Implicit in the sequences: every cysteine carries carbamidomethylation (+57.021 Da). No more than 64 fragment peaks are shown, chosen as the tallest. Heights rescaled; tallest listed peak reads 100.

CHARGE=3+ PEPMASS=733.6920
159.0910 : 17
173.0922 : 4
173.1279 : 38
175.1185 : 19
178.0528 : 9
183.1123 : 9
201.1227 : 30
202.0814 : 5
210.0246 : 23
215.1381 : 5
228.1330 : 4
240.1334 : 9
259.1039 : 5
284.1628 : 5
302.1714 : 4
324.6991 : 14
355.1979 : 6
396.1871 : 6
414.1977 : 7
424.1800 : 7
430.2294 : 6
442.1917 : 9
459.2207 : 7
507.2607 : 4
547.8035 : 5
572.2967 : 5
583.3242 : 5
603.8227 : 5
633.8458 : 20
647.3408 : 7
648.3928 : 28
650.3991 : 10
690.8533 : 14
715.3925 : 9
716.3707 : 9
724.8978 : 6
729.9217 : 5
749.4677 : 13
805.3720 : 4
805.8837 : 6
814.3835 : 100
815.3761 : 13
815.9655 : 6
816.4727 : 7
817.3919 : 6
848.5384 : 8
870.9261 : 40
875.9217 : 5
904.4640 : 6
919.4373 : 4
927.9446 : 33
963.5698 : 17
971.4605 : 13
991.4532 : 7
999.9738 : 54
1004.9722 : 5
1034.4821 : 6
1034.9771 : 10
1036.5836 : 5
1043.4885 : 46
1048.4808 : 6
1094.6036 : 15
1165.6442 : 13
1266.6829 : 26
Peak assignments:
mz,ion
175.12,y1
648.39,y5
324.70,y5(2+)
603.82,y10(2+)
647.34,y11(2+)
690.85,y12(2+)
814.38,y14(2+)
870.93,y15(2+)
927.94,y16(2+)
971.46,y17(2+)
999.97,y18(2+)
1043.49,y19(2+)
201.12,b2
459.22,b5
572.30,b6
904.46,y8-NH3
805.37,y14-H2O(2+)
919.44,y16-NH3(2+)
991.45,y18-NH3(2+)
1034.48,y19-H2O(2+)
1034.98,y19-NH3(2+)
183.11,b2-H2O
240.13,b3-H2O
442.19,b5-NH3
173.13,a2
202.08,internal SN
228.13,internal NL
259.10,internal GSN
159.09,Imm-W
805.88,y14-H2O(2+)+i
Likeliest peptide: LSGSNLCSSSWVSADGFLRR, 99%
PTMs: only the fixed ones | Chemical formula: C93H147N29O31S | Intensity explained: 65% | Protein: Pre-mRNA-processing factor 40 homolog A (Prpf40a, Q9R1C7) | Residues: 33-52 | Organism: Mus musculus | Neutral mass: 2198.054 Da | Order not shown by the fragments: C7-S8, W11-D15, G16-R19

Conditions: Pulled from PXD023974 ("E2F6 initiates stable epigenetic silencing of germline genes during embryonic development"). The sample originates from Mus musculus. Recorded for this sample: strain: E14TG2a embryonic stem cells; material: nuclear extract; genotype: 3xHA-E2F6 expressing; treatment: anti-HA immunoprecipitation. Instrument | Q Exactive Plus.